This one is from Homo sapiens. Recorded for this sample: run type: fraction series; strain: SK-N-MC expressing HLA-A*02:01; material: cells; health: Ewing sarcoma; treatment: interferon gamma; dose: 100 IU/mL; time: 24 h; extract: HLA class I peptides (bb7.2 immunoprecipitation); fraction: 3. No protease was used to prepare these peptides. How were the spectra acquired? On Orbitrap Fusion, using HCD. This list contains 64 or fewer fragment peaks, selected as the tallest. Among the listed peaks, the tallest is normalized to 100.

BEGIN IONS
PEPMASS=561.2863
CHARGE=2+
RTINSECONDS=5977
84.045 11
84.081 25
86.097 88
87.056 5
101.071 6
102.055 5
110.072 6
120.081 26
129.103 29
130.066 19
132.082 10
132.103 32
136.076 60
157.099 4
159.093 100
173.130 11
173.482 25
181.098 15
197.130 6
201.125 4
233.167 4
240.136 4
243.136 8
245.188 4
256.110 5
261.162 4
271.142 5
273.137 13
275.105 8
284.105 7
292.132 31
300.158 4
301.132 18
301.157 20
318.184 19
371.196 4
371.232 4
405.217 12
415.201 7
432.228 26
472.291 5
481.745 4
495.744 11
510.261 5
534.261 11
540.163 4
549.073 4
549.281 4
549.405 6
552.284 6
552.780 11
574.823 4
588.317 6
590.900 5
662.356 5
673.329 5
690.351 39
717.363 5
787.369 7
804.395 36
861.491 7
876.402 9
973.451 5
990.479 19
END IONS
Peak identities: 132.103 -> y1, 318.184 -> y2, 432.228 -> y3, 588.317 -> y5, 717.363 -> y6, 292.132 -> b2, 405.217 -> b3, 534.261 -> b4, 690.351 -> b6, 804.395 -> b7, 990.479 -> b8, 415.201 -> y3-17, 275.105 -> b2-17, 673.329 -> b6-17, 787.369 -> b7-17, 973.451 -> b8-17, 662.356 -> a6, 552.284 -> parent-18^2, 552.780 -> parent-17^2, 129.103 -> int. GV-28, 157.099 -> int. GV, 243.136 -> int. LE, 271.142 -> int. GVN, 273.137 -> int. NW-28, 300.158 -> int. LEG, 301.132 -> int. NW, 371.196 -> int. QLE, 84.045 -> immonium E-18, 86.097 -> immonium L/I, 87.056 -> immonium N, 101.071 -> immonium Q, 102.055 -> immonium E, 136.076 -> immonium Y, 159.093 -> immonium W
Likeliest peptide: YQLEGVNWL
ID confidence: confident, 99%
Calculated monoisotopic mass: 1120.5553 Da | Error: +2.4 ppm | Matched intensity: 71% | Residues whose order the peaks leave open: Y1-Q2, G5-V6